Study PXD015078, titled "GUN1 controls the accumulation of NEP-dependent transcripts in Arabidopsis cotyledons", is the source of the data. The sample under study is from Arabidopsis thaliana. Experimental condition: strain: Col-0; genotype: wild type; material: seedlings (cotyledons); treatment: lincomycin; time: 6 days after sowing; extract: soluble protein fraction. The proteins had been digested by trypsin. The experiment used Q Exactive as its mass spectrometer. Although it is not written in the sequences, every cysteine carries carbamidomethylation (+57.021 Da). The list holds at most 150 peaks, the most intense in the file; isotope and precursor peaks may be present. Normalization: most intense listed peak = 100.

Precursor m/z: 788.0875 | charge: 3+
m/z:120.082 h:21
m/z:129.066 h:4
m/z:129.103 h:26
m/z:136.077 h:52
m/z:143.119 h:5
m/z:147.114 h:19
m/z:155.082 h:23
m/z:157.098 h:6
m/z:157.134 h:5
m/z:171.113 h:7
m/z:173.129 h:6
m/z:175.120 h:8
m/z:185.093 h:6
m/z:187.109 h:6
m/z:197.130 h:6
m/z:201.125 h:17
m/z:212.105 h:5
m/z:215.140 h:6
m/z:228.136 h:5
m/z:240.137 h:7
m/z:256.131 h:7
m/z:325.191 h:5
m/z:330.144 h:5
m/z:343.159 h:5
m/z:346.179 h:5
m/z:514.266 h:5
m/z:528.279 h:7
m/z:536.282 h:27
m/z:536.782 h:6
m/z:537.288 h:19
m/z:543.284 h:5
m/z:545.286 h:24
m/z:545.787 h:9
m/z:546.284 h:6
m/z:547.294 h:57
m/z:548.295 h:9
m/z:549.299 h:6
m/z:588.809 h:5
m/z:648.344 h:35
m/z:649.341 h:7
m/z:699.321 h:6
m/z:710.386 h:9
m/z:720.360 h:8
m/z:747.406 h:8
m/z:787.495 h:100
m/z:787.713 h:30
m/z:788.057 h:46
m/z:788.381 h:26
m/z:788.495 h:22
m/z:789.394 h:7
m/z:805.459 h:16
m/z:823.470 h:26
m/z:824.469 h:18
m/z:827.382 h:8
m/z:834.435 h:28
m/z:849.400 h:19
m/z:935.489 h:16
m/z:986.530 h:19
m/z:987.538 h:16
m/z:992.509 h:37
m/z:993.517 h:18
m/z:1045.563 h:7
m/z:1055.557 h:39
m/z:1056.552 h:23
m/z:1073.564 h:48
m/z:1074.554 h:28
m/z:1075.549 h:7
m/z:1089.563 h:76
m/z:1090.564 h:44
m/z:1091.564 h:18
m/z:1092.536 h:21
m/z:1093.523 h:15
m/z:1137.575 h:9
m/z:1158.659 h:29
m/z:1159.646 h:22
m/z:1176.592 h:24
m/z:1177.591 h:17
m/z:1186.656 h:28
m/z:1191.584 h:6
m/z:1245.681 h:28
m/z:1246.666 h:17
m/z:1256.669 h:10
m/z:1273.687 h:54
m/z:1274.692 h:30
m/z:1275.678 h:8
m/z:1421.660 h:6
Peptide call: ELDRPVLYSISPGTSVTPTMAK
Confidence in the match: 99%
Mods: none; Error: +6.6 ppm; Matched intensity: 66%; Bonds covered: 14 of 21; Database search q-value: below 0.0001; Residues the ladder does not order: E1-R4, P5-V6, P18-A21
Interpreted peaks: 147.114 = y1, 547.294 = y5, 648.344 = y6, 747.406 = y7, 834.435 = y8, 935.489 = y9, 992.509 = y10, 1089.563 = y11, 545.286 = y11++, 1176.592 = y12, 588.809 = y12++, 514.266 = b4, 710.386 = b6, 823.470 = b7, 986.530 = b8, 1073.564 = b9, 1186.656 = b10, 1273.687 = b11, 129.103 = y1-H2O, 201.125 = y2-NH3, 536.282 = y11-H2O++, 805.459 = b7-H2O, 1055.557 = b9-H2O, 528.279 = b9-H2O++, 1256.669 = b11-NH3, 215.140 = a2, 1158.659 = a10, 1245.681 = a11, 155.082 = int PG, 157.098 = int SP-CO, 185.093 = int SP, 187.109 = int SV, 197.130 = int PV, 256.131 = int PGT, 136.077 = Imm-Y, 536.782 = y11-H2O++ iso1, 545.787 = y11++ iso1, 546.284 = y11++ iso2, 548.295 = y5 iso1, 549.299 = y5 iso2, 824.469 = b7 iso1, 987.538 = b8 iso1, 993.517 = y10 iso1, 1056.552 = b9-H2O iso1, 1090.564 = y11 iso1, 1091.564 = y11 iso2, 1177.591 = y12 iso1, 1274.692 = b11 iso1